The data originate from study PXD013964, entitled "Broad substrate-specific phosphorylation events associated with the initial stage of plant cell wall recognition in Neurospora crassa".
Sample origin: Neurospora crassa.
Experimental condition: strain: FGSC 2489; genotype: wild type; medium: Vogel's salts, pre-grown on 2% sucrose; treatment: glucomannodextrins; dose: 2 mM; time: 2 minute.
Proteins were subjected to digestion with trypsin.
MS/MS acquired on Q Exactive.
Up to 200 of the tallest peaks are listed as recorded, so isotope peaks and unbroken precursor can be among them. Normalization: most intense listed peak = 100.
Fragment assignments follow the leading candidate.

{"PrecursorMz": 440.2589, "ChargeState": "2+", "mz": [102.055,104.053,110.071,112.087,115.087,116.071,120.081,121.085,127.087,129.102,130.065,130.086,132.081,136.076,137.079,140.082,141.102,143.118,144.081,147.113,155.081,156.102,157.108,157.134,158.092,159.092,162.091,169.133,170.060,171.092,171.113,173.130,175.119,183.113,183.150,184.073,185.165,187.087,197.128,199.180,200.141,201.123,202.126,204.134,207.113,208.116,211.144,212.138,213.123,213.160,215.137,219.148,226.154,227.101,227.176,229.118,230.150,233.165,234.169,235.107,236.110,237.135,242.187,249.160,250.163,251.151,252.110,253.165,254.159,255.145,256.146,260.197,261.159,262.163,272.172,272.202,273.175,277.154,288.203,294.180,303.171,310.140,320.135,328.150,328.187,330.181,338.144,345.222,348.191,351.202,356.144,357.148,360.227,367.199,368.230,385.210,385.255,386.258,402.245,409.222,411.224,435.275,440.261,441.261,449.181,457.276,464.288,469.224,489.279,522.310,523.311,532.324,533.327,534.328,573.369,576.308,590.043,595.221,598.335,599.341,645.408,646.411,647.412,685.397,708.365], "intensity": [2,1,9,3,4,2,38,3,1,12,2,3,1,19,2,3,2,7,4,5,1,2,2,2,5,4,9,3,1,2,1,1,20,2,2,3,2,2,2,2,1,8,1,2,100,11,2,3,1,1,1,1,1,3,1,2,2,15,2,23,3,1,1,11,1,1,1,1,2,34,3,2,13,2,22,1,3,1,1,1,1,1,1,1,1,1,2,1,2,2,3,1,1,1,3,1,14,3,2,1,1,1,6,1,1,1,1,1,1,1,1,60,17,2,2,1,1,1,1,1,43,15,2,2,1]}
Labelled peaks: [(175.119, "y1 +R"), (272.172, "y2 +P"), (385.255, "y3 +I"), (532.324, "y4 +F"), (645.408, "y5 +I"), (235.107, "b2 +SF"), (348.191, "b3 +I"), (157.108, "y1-H2O"), (158.092, "y1-NH3"), (254.159, "y2-H2O"), (255.145, "y2-NH3"), (368.230, "y3-NH3"), (330.181, "b3-H2O"), (207.113, "a2"), (440.261, "precursor(2+)"), (183.150, "int(IP-CO)"), (211.144, "int(IP)"), (233.165, "int(FI-CO)"), (261.159, "int(FI)"), (112.087, "Imm-R-NH3"), (120.081, "Imm-F"), (121.085, "Imm-F M+1"), (208.116, "a2 M+1"), (234.169, "int(FI-CO) M+1"), (236.110, "b2 M+1"), (256.146, "y2-NH3 M+1"), (262.163, "int(FI) M+1"), (273.175, "y2 M+1"), (386.258, "y3 M+1"), (533.327, "y4 M+1"), (534.328, "y4 M+2"), (646.411, "y5 M+1"), (647.412, "y5 M+2")]
Candidate: SFIFIPR
Probability: 0.98
Modifications: none
Molecular formula: C44H66N10O9
Calculated monoisotopic mass: 878.5014 Da
Mass error: +2.1 ppm
Bonds covered: 5 of 6
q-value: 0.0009
From protein: Btz domain-containing protein (NCU04270, Q7RVU7)